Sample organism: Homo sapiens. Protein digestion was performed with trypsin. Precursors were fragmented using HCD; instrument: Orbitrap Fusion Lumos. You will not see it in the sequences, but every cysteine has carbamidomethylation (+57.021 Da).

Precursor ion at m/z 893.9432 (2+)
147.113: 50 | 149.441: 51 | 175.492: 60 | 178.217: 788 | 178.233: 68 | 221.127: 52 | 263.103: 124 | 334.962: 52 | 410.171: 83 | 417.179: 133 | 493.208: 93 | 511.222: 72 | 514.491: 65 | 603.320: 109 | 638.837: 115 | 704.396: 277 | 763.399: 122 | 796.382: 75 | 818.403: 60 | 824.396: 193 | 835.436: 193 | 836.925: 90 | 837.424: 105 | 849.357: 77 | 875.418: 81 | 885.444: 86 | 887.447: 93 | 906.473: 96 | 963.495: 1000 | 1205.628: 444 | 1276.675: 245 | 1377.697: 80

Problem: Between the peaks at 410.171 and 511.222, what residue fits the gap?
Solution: Subtraction gives 101.051, which matches the residue mass of threonine (T) (101.048).

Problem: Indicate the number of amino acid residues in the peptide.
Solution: The peptide is 15 residues long.

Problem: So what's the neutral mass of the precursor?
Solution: That works out to 1785.872 Da: (m/z − 1.00728) × 2.

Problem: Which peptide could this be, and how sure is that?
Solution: FDFTAK(+114.04)GAMSTQQIK
Confidence in the match: 99%

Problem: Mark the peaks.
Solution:
147.113 y1
704.396 y6
835.436 y7
906.473 y8
963.495 y9
1205.628 y10
603.320 y10^2
1276.675 y11
638.837 y11^2
263.103 b2
410.171 b3
511.222 b4
824.396 b6
818.403 y7-NH3
493.208 b4-H2O

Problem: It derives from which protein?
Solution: Alanine--tRNA ligase, cytoplasmic (AARS1, P49588), residues 636 to 650.

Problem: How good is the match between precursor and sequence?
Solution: Computed m/z 893.9433, giving -0.1 ppm error.

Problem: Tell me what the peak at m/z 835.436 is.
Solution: m/z 835.436 = y7; the last 7 residues (MSTQQIK), charge 1+.

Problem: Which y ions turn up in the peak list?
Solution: y1, y6, y7, y8, y9, y10 and y11.